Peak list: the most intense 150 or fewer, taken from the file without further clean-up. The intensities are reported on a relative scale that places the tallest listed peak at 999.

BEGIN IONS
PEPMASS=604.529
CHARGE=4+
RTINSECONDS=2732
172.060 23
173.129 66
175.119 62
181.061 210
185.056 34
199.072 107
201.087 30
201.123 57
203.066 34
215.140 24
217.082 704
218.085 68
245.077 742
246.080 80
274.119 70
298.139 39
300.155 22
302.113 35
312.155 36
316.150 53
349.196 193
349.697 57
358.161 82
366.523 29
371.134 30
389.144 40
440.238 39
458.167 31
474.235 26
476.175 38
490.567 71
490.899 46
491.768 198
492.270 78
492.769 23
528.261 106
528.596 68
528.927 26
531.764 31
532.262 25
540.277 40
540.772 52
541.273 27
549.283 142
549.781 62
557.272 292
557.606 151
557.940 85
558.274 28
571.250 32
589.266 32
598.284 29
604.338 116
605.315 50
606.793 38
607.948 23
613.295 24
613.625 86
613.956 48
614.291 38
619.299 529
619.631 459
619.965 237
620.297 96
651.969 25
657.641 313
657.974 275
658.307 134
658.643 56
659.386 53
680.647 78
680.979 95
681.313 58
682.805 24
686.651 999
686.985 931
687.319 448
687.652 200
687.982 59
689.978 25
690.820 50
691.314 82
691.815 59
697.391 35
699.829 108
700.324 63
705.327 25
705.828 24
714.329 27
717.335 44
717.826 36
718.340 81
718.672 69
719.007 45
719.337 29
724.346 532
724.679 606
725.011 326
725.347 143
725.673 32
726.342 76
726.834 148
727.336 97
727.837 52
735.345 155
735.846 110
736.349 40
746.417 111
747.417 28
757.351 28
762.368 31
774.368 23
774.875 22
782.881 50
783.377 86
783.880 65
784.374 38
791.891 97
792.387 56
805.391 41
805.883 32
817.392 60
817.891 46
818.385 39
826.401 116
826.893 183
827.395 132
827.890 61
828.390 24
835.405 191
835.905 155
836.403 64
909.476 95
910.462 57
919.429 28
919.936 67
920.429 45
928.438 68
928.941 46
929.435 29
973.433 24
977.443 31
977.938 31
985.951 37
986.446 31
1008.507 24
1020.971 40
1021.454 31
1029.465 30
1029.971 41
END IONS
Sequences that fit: {"DELSDWSLAGEDDRETRHQR": "almost certain, 99%"}
Chemical formula: C98H151N33O39 | Explained intensity: 83% | Bond coverage: 14 of 19 | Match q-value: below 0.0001 | Taxon: Mus musculus | Observed mass: 2414.087 Da
Peak assignments: 173.13 (LS-CO internal); 175.12 (y1); 185.06 (SD-H2O internal); 201.12 (LS internal); 203.07 (SD internal); 217.08 (a2); 218.09 (a2 isotope); 245.08 (b2); 246.08 (b2 isotope); 274.12 (WS internal); 298.14 (LSD-H2O internal); 302.11 (DW internal); 316.15 (LSD internal); 349.20 (y5^2+); 349.70 (y5^2+ isotope); 358.16 (b3); 366.52 (y8^3+); 371.13 (SDW-H2O internal); 389.14 (SDW internal); 440.24 (y3); 476.18 (SDWS internal); 490.57 (y12^3+); 490.90 (y12^3+ isotope); 491.77 (y7^2+); 492.27 (y7^2+ isotope); 492.77 (y7^2+ 2nd isotope); 528.26 (y13^3+); 528.60 (y13^3+ isotope); 528.93 (y13^3+ 2nd isotope); 540.28 (y8-H2O^2+); 540.77 (y8-NH3^2+); 541.27 (y8-NH3^2+ isotope); 549.28 (y8^2+); 549.78 (y8^2+ isotope); 557.27 (y14^3+); 557.61 (y14^3+ isotope); 557.94 (y14^3+ 2nd isotope); 558.27 (y14^3+ 3rd isotope); 598.28 (y9-NH3^2+); 606.79 (y9^2+); 619.30 (y15^3+); 619.63 (y15^3+ isotope); 619.97 (y15^3+ 2nd isotope); 620.30 (y15^3+ 3rd isotope); 657.64 (y16^3+); 657.97 (y16^3+ isotope); 658.31 (y16^3+ 2nd isotope); 658.64 (y16^3+ 3rd isotope); 686.65 (y17^3+); 686.99 (y17^3+ isotope); 687.32 (y17^3+ 2nd isotope); 687.65 (y17^3+ 3rd isotope); 690.82 (y11-H2O^2+); 691.31 (y11-NH3^2+); 691.82 (y11-NH3^2+ isotope); 697.39 (y5); 699.83 (y11^2+); 700.32 (y11^2+ isotope); 724.35 (y18^3+); 724.68 (y18^3+ isotope); 725.01 (y18^3+ 2nd isotope); 725.35 (y18^3+ 3rd isotope); 726.83 (y12-NH3^2+); 727.34 (y12-NH3^2+ isotope); 727.84 (y12-NH3^2+ 2nd isotope); 735.35 (y12^2+); 735.85 (y12^2+ isotope); 736.35 (y12^2+ 2nd isotope); 782.88 (y13-H2O^2+); 783.38 (y13-NH3^2+); 783.88 (y13-NH3^2+ isotope); 791.89 (y13^2+); 792.39 (y13^2+ isotope); 826.40 (y14-H2O^2+); 826.89 (y14-NH3^2+); 827.40 (y14-NH3^2+ isotope); 827.89 (y14-NH3^2+ 2nd isotope); 828.39 (y14-NH3^2+ 3rd isotope); 835.41 (y14^2+); 835.91 (y14^2+ isotope); 836.40 (y14^2+ 2nd isotope); 919.94 (y15-NH3^2+); 928.44 (y15^2+); 928.94 (y15^2+ isotope); 929.44 (y15^2+ 2nd isotope); 977.44 (y16-NH3^2+); 977.94 (y16-NH3^2+ isotope); 985.95 (y16^2+); 986.45 (y16^2+ isotope); 1029.47 (y17^2+); 1029.97 (y17^2+ isotope)

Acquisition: Origin (species): Mus musculus. The sample: strain: NRAS-mutated mouse melanoma cells; material: cultured melanoma cells; medium: HAM F-12 with 10% fetal bovine serum; extract: anti-ARAF immunoprecipitation, on-bead tryptic digest. Protease used: trypsin. Precursors were fragmented using HCD; instrument: Q Exactive HF-X.